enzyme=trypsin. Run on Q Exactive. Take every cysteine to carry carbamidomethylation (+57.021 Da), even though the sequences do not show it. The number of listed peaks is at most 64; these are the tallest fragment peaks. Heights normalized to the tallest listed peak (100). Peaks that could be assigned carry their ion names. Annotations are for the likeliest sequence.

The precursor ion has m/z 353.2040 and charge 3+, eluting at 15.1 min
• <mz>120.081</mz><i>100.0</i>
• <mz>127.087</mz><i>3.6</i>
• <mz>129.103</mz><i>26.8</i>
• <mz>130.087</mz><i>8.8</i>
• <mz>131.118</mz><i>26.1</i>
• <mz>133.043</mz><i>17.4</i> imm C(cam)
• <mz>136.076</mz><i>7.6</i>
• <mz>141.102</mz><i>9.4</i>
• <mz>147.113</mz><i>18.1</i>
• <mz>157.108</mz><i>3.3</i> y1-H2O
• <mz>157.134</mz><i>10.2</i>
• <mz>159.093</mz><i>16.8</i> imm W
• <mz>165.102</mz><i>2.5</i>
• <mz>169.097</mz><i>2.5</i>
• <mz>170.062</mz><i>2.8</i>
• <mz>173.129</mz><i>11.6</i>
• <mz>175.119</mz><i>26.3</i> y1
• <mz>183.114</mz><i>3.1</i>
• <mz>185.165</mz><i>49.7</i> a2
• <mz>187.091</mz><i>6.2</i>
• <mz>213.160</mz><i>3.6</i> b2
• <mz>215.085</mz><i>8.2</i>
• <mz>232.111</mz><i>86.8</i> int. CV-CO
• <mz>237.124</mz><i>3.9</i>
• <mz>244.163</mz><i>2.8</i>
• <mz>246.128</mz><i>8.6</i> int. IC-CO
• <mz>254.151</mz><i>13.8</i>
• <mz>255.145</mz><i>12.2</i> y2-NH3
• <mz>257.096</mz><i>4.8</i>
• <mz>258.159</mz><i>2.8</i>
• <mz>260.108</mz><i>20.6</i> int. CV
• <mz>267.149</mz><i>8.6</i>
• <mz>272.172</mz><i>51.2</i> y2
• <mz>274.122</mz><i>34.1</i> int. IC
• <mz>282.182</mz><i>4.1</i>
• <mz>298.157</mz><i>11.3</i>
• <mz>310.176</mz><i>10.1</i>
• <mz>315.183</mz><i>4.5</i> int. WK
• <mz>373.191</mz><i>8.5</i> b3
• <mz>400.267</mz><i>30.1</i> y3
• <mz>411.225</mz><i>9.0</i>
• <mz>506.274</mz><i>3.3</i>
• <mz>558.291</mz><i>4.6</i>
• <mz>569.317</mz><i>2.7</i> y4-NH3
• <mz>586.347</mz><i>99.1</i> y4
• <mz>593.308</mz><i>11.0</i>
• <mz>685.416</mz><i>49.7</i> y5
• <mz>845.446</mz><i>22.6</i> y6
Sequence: VICVWKPR (0.99)
Modifications: only the fixed ones
Formula: C49H80N14O10S
Monoisotopic mass: 1056.5903 Da
Matched intensity: 62%
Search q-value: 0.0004
Neutral mass: 1056.590 Da